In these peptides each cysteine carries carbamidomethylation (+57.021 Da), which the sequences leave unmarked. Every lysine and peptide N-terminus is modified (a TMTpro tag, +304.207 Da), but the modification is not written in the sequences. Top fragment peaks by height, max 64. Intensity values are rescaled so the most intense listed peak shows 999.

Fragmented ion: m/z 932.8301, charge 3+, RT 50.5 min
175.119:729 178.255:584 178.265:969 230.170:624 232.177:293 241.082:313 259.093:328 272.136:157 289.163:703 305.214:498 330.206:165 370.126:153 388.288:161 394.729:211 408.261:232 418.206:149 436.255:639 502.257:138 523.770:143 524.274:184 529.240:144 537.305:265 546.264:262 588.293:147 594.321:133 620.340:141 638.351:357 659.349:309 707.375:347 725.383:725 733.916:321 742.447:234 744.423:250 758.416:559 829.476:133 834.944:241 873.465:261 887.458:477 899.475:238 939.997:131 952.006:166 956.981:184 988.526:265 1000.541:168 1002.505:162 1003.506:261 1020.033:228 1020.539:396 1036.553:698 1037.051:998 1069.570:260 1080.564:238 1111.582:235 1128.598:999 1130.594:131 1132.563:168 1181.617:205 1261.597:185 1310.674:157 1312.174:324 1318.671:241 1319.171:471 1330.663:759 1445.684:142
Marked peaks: 175.119 (y1), 272.136 (y2-NH3), 289.163 (y2), 305.214 (cleaved tag), 408.261 (a1), 418.206 (y3), 436.255 (b1), 529.240 (y4-NH3), 537.305 (b2), 546.264 (y4), 620.340 (b3-H2O), 638.351 (b3), 659.349 (y5), 707.375 (b4-H2O), 725.383 (b4), 733.916 (b8++), 742.447 (int(PPKD)), 758.416 (y6), 829.476 (int(PPKDS)), 834.944 (b10++), 887.458 (y7), 1000.541 (y8), 1020.033 (b13++), 1020.539 (b13++ 13C), 1036.553 (y15++), 1037.051 (y15++ 13C), 1069.570 (b14++), 1111.582 (y9-NH3), 1128.598 (y9), 1130.594 (y17++), 1181.617 (b16-NH3++), 1330.663 (y11), 1445.684 (y12)
Top candidate: MTTSPPKDSDQLEVIQENR
Match confidence: near certain, 99%
Elemental formula: C106[13C]14H200N28[15N]4O41S; Calculated monoisotopic mass: 2795.4621 Da; Mass error: +2.3 ppm; Intensity explained: 61%; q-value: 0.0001

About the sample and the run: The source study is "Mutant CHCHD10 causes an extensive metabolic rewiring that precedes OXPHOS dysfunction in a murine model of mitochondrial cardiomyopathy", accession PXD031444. The origin of the sample is Mus musculus. Conditions of this sample: material: heart. Cleavage enzyme: trypsin. For these measurements the instrument was Orbitrap Fusion Lumos and fragmentation was done by HCD.